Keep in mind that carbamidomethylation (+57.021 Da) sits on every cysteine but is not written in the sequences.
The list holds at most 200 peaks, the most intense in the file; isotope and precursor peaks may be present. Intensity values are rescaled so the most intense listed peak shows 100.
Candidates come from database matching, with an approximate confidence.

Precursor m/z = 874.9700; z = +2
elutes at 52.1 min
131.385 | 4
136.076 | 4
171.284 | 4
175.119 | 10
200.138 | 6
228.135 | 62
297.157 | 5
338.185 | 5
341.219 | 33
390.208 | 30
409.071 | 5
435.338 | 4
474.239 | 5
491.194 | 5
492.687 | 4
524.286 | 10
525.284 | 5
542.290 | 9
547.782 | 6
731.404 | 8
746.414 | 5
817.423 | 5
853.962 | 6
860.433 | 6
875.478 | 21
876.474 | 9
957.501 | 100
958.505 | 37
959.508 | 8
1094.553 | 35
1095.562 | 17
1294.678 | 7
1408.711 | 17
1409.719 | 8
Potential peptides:
* [Carbamyl]-ALINSLHPELLDTNR - 99%
PTMs: carbamylation on the N-terminus
Molecular formula: C75H125N23O25
Monoisotopic mass: 1747.9217 Da
Precursor mass error: +2.1 ppm
Backbone bonds with an ion: 10 of 14
Source protein: Glucose-induced degradation protein 8 homolog (GID8, Q9NWU2)
Organism: Homo sapiens
Residues whose order the peaks leave open: A1-L2, L10-D12, T13-N14
Fragment assignments:
mz,ion
175.119,y1
200.138,a2
228.135,b2
341.219,b3
390.208,y3
524.286,b5-18
525.284,b5-18+i
542.290,b5
547.782,y9^2
731.404,y6
860.433,y7
957.501,y8
958.505,y8+i
959.508,y8+2i
1094.553,y9
1095.562,y9+i
1294.678,y11
1408.711,y12
1409.719,y12+i

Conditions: The sample material stems from Homo sapiens. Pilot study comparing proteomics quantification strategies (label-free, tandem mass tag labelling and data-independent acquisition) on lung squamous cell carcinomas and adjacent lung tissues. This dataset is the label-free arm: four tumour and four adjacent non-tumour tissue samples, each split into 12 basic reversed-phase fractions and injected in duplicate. Recorded for this sample: material: lung tissue; clinical group: lung squamous cell carcinoma tumor; method: label-free LC-MS/MS, Q Exactive, basic reversed-phase fractionation; fraction: bRPLC fraction 01. Ion dissociation was performed by HCD.